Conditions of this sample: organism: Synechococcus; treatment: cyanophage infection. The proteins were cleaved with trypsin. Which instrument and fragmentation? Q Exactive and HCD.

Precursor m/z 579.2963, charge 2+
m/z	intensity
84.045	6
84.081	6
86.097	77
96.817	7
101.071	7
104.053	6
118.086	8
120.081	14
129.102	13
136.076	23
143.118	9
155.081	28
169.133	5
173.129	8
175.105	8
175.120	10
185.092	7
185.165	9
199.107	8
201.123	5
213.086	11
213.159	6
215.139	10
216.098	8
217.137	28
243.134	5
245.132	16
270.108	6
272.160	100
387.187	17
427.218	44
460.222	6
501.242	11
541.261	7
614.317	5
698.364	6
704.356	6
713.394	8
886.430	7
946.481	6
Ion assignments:
y1	118.086
y2	175.105
y3	272.160
y4	387.187
y7	698.364
b2	245.132
b4	460.222
b8	886.430
a2	217.137
int. PG	155.081
int. DP-CO	185.092
int. PT	199.107
int. DP	213.086
int. IT	215.139
int. TN	216.098
int. DPG	270.108
int. PTLD	427.218
imm(L/I)	86.097
imm(M)	104.053
Assignment: MITNPTLDPGV [very strong, 99%]
PTMs: none; Chemical formula: C50H84N12O17S; Monoisotopic mass: 1156.5798 Da; Bond coverage: 6 of 10; Residues whose order the peaks leave open: M1-I2, T3-N4, P5-L7